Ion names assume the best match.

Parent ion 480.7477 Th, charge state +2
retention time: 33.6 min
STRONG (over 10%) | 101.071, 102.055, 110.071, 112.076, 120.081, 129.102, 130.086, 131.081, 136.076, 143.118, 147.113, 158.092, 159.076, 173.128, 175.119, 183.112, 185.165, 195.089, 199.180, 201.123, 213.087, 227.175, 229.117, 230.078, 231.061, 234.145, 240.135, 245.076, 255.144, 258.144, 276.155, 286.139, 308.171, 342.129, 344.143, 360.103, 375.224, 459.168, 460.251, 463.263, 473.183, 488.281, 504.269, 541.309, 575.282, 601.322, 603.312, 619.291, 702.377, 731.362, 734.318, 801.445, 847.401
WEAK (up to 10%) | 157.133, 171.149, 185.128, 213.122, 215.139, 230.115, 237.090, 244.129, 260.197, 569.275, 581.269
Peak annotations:
147.113: y1 +K
276.155: y2 +E
375.224: y3 +V
504.269: y4 +E
619.291: y5 +D
734.318: y6 +D
847.401: y7 +L
227.175: b2 +LL
129.102: y1-H2O
130.086: y1-NH3
258.144: y2-H2O
199.180: a2
344.143: internal LDD
360.103: internal DDE
459.168: internal DDEV
473.183: internal LDDE
102.055: imm. E
Ranking:
  LLDDEVEK [secure]
Theoretical neutral mass: 959.4811 Da
Mass error: -0.3 ppm
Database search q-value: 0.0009
Protein's organism: Drosophila melanogaster
Stretches of unproven order: none

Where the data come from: The sample comes from Drosophila melanogaster. Proteolysis: trypsin. Mass spectrometer Q Exactive, fragmentation HCD.